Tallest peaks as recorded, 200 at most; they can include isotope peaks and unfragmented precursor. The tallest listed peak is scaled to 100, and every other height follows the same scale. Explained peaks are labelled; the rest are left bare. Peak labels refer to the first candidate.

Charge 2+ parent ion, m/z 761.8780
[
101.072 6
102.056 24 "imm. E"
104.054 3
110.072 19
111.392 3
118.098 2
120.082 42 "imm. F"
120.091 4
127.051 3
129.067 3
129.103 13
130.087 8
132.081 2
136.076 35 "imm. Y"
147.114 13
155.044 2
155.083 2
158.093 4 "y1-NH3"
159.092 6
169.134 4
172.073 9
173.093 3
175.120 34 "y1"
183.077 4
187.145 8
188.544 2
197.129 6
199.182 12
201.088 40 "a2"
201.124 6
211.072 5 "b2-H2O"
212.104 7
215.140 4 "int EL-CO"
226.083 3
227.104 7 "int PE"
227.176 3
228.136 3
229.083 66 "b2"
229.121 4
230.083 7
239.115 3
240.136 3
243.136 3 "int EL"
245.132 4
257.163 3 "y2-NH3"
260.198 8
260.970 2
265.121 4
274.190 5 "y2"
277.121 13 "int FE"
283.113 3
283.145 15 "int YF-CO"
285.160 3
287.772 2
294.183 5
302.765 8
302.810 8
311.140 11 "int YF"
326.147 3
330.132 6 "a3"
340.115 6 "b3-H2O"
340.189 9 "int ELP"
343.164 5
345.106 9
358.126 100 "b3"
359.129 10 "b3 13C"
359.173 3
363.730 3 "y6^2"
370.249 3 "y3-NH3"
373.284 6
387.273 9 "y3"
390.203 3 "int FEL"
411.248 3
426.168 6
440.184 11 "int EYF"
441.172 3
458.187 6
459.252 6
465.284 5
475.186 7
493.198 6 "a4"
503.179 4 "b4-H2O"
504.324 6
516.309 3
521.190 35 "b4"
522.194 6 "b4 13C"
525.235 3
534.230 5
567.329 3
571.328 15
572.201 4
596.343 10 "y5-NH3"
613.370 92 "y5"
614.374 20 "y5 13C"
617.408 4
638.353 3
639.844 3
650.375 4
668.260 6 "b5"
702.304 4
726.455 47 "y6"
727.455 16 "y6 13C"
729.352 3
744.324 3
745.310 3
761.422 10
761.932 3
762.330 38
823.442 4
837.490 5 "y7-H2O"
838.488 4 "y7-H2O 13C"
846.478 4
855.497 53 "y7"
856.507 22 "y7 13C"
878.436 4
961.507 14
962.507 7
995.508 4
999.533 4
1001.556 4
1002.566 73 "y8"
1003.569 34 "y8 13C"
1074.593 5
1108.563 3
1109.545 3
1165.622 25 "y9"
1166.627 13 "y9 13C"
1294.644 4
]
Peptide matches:
* (+27.99)-EAEYFELPELVR | 85%
* anything else | 15%
Modified residues: formylation on the N-terminus | Calculated mass: 1521.7351 Da | Error: +4.1 ppm | Matched intensity: 67% | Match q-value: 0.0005 | Precursor neutral mass: 1521.741 Da

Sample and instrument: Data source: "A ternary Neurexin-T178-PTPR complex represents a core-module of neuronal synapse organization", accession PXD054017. Organisms in this study: Mus musculus and Rattus norvegicus. Proteolysis was carried out with trypsin. Fragment ions were generated by HCD.